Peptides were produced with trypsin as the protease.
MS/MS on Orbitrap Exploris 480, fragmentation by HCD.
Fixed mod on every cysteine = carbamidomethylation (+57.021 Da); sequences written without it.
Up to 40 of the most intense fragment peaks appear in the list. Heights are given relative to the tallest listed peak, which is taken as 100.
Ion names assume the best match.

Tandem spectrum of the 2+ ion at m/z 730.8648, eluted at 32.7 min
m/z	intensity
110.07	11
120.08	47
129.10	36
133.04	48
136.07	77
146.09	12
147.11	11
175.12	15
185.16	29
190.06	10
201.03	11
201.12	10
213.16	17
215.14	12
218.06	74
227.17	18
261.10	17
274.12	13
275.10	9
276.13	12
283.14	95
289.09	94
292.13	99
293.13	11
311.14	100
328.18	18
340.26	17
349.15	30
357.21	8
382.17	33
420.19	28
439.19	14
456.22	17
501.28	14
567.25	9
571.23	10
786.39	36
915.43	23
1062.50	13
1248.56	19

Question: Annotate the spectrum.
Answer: 175.12 y1 +R, 501.28 y4 +PQT, 786.39 y7 +GPM, 915.43 y8 +E, 1062.50 y9 +F, 1248.56 y11 +DA, 213.16 b2 +LV, 328.18 b3 +D, 185.16 a2, 120.08 F immonium

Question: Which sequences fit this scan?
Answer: LVDAFEGPMPQTR
Match probability: 99%

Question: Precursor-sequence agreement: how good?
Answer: The theoretical m/z is 730.8638, which gives an error of +1.4 ppm.

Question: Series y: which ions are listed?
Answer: y1, y4, y7, y8, y9 and y11.

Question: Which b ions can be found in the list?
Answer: b2 and b3.

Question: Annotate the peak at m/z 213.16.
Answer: That peak, m/z 213.16, is b2: the first 2 residues (LV), charge 1+.